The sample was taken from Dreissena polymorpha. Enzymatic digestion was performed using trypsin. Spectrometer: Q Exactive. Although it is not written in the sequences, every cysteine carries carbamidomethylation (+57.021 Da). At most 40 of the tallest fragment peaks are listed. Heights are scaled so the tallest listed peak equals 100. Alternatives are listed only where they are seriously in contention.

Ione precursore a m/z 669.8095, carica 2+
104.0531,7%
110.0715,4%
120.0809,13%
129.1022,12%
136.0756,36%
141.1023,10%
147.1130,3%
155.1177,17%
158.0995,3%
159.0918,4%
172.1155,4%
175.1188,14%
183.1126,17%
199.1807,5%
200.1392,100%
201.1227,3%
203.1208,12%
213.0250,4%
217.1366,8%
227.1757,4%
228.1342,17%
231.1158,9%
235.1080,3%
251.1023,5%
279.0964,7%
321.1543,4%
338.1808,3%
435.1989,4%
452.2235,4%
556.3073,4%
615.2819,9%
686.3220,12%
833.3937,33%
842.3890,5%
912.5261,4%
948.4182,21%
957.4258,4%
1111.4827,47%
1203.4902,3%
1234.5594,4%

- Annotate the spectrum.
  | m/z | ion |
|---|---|
| 120.0809 | F immonium |
| 136.0756 | Y immonium |
| 175.1188 | y1 |
| 200.1392 | a2 |
| 228.1342 | b2 |
| 235.1080 | int. AY |
| 251.1023 | int. YD-CO |
| 279.0964 | int. YD |
| 321.1543 | y2-NH3 |
| 338.1808 | y2 |
| 435.1989 | y3-NH3 |
| 452.2235 | y3 |
| 615.2819 | y4 |
| 686.3220 | y5 |
| 833.3937 | y6 |
| 948.4182 | y7 |
| 1111.4827 | y8 |

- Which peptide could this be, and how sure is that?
  1. NIYDFAYNYR (prob. 99%)

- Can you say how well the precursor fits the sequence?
  The m/z calculates to 669.8093, so the error is +0.3 ppm.

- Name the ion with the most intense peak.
  You are looking at a2 at m/z 200.1392, which corresponds to the first 2 residues (NI), charge 1+, minus CO.

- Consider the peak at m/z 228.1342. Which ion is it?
  m/z 228.1342, ion b2, the first 2 residues (NI), charge 1+.